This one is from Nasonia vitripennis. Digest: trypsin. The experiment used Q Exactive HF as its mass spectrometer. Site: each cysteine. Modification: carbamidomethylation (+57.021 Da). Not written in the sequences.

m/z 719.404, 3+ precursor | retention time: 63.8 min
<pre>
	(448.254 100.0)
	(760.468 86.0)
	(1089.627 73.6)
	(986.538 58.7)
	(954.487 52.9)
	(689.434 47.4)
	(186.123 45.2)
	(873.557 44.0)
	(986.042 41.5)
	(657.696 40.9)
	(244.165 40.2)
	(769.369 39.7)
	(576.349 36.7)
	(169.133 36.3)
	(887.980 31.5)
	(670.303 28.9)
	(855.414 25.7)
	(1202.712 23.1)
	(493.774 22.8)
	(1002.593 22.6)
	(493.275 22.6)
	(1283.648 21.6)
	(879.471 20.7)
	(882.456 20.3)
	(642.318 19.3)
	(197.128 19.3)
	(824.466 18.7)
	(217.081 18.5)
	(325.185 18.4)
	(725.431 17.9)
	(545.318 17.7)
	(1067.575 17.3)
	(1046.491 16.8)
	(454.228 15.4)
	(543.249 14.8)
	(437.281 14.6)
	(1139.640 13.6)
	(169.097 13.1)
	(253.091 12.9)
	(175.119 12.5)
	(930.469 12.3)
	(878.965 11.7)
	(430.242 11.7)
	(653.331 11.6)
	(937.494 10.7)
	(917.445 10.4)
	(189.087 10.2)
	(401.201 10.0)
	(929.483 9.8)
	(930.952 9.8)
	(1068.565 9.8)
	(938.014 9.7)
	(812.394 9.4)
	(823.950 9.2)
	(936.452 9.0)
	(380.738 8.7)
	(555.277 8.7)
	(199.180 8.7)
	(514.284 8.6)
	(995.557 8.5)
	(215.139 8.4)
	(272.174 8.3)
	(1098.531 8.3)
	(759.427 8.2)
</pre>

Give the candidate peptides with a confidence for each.
GKPVQETDVISELALKPGFK - 99%

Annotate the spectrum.
448.254 (y4); 576.349 (y5); 689.434 (y6); 760.468 (y7); 380.738 (y7++); 873.557 (y8); 437.281 (y8++); 1002.593 (y9); 1089.627 (y10); 545.318 (y10++); 1202.712 (y11); 759.427 (y14++); 823.950 (y15++); 887.980 (y16++); 986.042 (y18++); 657.696 (y18+++); 186.123 (b2); 855.414 (b8); 954.487 (b9); 1067.575 (b10); 1283.648 (b12); 430.242 (y4-H2O); 879.471 (y16-NH3++); 169.097 (b2-NH3); 493.275 (b5-NH3); 169.133 (internal-PV-CO); 189.087 (internal-TD-CO); 197.128 (internal-PV); 217.081 (internal-TD); 325.185 (internal-PVQ); 401.201 (internal-SELA); 454.228 (internal-PVQE); 555.277 (internal-PVQET); 670.303 (internal-PVQETD); 986.538 (y18++ iso1)